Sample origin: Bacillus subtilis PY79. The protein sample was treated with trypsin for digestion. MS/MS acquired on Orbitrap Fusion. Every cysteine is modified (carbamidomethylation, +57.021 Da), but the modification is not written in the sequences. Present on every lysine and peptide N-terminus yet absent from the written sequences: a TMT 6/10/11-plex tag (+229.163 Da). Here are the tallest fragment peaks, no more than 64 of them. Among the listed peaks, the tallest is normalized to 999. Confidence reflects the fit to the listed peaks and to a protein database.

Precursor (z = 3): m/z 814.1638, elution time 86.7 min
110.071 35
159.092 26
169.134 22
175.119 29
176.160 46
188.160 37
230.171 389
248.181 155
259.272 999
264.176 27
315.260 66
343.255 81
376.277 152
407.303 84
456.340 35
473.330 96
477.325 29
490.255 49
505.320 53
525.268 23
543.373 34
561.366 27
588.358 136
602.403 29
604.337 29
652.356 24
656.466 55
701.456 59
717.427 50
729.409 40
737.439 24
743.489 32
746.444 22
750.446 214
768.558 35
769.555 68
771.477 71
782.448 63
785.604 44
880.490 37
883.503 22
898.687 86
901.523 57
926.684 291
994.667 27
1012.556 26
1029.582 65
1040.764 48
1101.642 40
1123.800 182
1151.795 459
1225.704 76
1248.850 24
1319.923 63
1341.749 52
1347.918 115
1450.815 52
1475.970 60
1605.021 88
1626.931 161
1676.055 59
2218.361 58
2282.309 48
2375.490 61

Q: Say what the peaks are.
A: 376.277 -> y1 +K | 505.320 -> y2 +E | 652.356 -> y3 +M[+15.9949] | 343.255 -> b1 +L | 456.340 -> b2 +L | 407.303 -> b3++ +K | 926.684 -> b4 +L | 1151.795 -> b6 +PQ | 1248.850 -> b7 +P | 1347.918 -> b8 +V | 1475.970 -> b9 +Q | 1605.021 -> b10 +E | 1676.055 -> b11 +A | 588.358 -> y3-CH4SO | 901.523 -> y6-CH4SO | 1029.582 -> y7-CH4SO | 1225.704 -> y9-CH4SO | 1450.815 -> y11-CH4SO | 315.260 -> a1 | 785.604 -> a3 | 898.687 -> a4 | 1123.800 -> a6 | 1319.923 -> a8 | 525.268 -> int(PVQEA) | 230.171 -> whole tag

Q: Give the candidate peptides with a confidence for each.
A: LLKLPQPVQEAIM[+15.9949]EK
Match confidence: 99%

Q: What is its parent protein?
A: Nucleoid occlusion protein (noc, P37524), residues 167 to 181.